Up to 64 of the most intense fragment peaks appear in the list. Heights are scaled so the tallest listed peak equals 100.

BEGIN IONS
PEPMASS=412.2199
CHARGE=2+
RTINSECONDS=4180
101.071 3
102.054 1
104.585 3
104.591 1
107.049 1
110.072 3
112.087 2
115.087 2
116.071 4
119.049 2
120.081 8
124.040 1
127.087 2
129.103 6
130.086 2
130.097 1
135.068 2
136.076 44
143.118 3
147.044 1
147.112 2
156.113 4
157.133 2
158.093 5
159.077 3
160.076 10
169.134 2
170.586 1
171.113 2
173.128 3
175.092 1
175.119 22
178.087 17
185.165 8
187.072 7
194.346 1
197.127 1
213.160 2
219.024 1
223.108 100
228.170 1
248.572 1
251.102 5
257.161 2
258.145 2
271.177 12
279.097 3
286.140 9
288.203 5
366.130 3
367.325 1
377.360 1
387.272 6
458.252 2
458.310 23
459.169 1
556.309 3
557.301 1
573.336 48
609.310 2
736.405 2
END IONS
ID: SYDAVIR
Confidence: 99%
Alternative assignments: none close
Modifications: none
Calculated mass: 822.4236 Da
Mass error: +2.0 ppm
Intensity explained: 76%
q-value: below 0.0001
Protein match: 2-isopropylmalate synthase (leuA, A0ABR4RF75)
Measured neutral mass: 822.425 Da
Order not shown by the fragments: none
Peaks accounted for:
* 112.087 = imm. R-NH3
* 136.076 = imm. Y
* 143.118 = int(AV-CO)
* 158.093 = y1-NH3
* 159.077 = int(DA-CO)
* 171.113 = int(AV)
* 175.119 = y1
* 185.165 = int(VI-CO)
* 187.072 = int(DA)
* 213.160 = int(VI)
* 223.108 = a2
* 251.102 = b2
* 271.177 = y2-NH3
* 279.097 = int(YD)
* 286.140 = int(DAV)
* 288.203 = y2
* 366.130 = b3
* 387.272 = y3
* 458.310 = y4
* 556.309 = y5-NH3
* 573.336 = y5
* 736.405 = y6

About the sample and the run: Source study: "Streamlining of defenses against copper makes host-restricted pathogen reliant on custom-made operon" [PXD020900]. The material is from Bordetella bronchiseptica. Conditions of this sample: material: cells; medium: Stainer-Scholte medium. Proteins were cut into peptides with trypsin. The measurements were made on Q Exactive.